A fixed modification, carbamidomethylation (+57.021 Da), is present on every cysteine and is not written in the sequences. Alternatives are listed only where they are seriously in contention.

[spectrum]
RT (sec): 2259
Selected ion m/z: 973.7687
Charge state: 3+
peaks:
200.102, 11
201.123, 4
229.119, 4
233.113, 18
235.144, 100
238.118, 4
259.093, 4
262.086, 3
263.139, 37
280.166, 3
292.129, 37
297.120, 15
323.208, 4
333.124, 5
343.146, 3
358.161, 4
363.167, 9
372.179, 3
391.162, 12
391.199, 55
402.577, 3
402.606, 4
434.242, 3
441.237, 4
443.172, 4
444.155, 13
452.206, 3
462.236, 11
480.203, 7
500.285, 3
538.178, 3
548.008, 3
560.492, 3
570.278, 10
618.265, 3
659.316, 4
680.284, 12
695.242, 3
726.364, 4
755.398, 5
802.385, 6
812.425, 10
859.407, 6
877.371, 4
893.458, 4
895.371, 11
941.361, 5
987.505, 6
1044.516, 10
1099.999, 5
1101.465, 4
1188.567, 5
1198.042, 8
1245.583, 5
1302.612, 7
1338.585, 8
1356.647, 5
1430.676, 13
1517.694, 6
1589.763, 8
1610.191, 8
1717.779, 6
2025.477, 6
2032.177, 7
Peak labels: y2 (233.113) | y7 (802.385) | y8 (859.407) | y9 (987.505) | y10 (1044.516) | y12 (1188.567) | y13 (1245.583) | y14 (1302.612) | y16 (1430.676) | y17 (1517.694) | y19 (1717.779) | b2 (263.139) | b3 (391.199) | b4 (462.236) | b9 (877.371) | y15-NH3 (1356.647) | b7-CH4SO (659.316) | b14-CH4SO (1338.585) | a2 (235.144) | a4 (434.242) | internal QA (200.102) | internal EV-CO (201.123) | internal EV (229.119) | internal EE (259.093) | internal GGM[Oxidation] (262.086) | internal YQ (292.129) | internal AGGM[Oxidation] (333.124) | internal PGGM (343.146) | internal EEV (358.161) | internal YQA (363.167) | internal IEE (372.179) | internal PTIE (441.237) | internal PGGMH (480.203) | internal PTIEE (570.278)
Likeliest peptide: VYQAGGM[Oxidation]PGGMHEASGAGGGSGKGPTIEEVD
Conf.: favoured
Not ruled out: VYQAGGMPGGM[Oxidation]HEASGAGGGSGKGPTIEEVD [outside chance]
The doubt is over which residue is modified.

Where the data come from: The sample originates from Schistosoma mansoni. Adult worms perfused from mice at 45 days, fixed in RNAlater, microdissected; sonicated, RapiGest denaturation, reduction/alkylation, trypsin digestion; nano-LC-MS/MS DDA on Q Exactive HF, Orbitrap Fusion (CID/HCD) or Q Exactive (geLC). Recorded for this sample: material: esophageal fragment; time: adult, 45 days after mouse infection. Protease used: trypsin.